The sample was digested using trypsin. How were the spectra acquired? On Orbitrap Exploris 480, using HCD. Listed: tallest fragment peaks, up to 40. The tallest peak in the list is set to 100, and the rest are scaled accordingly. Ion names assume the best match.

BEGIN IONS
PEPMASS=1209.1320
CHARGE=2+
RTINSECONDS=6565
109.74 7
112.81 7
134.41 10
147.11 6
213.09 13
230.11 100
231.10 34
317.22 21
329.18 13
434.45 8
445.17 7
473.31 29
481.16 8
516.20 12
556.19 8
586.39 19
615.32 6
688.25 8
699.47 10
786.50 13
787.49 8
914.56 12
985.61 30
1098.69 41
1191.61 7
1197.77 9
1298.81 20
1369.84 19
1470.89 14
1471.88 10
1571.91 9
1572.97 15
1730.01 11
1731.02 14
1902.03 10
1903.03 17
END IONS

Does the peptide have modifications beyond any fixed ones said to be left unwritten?
No, none.

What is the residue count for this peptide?
It contains 25 residues.

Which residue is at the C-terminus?
Lysine, i.e. K.

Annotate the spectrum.
147.11 -> y1 +K, 317.22 -> y3 +GL, 473.31 -> y5 +GV, 586.39 -> y6 +I, 699.47 -> y7 +I, 786.50 -> y8 +S, 914.56 -> y9 +Q, 985.61 -> y10 +A, 1098.69 -> y11 +L, 1197.77 -> y12 +V, 1298.81 -> y13 +T, 1369.84 -> y14 +A, 1470.89 -> y15 +T, 1571.91 -> y16 +T, 1730.01 -> y18 +GT, 1902.03 -> y20 +GD, 445.17 -> b4, 516.20 -> b5 +A, 688.25 -> b7 +GD, 556.19 -> b6-NH3, 329.18 -> int. QSI, 1731.02 -> y18 iso1, 1903.03 -> y20 iso1

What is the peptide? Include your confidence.
TNDNAGDGTTTATVLAQSIIGVGLK [99%]

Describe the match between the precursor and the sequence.
That is an error of +2.0 ppm, since the calculated m/z is 1209.1295.

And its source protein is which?
Chaperonin GroEL (groEL, A6LIG0, Parabacteroides distasonis), residues 80 to 104.